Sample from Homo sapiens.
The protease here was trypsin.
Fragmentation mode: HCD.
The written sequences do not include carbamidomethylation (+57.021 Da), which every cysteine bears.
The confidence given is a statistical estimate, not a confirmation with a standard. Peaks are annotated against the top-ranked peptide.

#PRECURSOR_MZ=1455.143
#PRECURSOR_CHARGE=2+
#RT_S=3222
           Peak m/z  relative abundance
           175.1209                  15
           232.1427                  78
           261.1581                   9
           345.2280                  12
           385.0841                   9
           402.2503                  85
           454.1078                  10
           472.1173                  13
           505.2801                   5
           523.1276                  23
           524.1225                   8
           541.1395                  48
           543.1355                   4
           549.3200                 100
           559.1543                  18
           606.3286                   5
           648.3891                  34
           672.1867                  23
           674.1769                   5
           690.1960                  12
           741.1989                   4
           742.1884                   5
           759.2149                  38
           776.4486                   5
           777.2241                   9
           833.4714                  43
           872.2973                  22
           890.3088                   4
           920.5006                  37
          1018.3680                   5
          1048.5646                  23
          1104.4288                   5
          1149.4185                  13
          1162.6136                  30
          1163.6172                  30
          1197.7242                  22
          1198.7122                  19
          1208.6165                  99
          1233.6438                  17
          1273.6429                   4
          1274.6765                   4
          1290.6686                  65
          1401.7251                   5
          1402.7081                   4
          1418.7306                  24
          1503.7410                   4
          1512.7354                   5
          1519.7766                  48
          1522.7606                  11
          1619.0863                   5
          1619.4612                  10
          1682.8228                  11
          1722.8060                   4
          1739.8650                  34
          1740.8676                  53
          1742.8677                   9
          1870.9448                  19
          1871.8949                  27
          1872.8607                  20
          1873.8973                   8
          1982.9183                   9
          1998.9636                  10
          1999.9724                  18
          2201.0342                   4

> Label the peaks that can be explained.
y1 +R = 175.12 | y2 +G = 232.14 | y3 +L = 345.23 | y4 +G = 402.25 | y5 +F = 549.32 | y6 +V = 648.39 | y7 +Q = 776.45 | y8 +G = 833.47 | y9 +S = 920.50 | y10 +Q = 1048.56 | y11 +N = 1162.61 | y12 +A = 1233.64 | y13 +G = 1290.67 | y14 +Q = 1418.73 | y15 +T = 1519.78 | y17 +GY = 1739.87 | y19 +QM = 1998.96 | y13-NH3 = 1273.64 | y11 13C = 1163.62 | y17 13C = 1740.87 | y19 13C = 1999.97

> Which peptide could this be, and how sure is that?
CDNSSM(ox)SLQMGYTQGANQSGQVFGLGR
How sure: 90%
Next best: CDNSSMSLQM(ox)GYTQGANQSGQVFGLGR 5%
Positional isomers that this scan does not fully resolve.

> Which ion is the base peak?
That's y5 at m/z 549.3200, in other words the last 5 residues (FGLGR), charge 1+.

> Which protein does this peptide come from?
Calponin-2 (CNN2, Q99439), residues 240 to 266.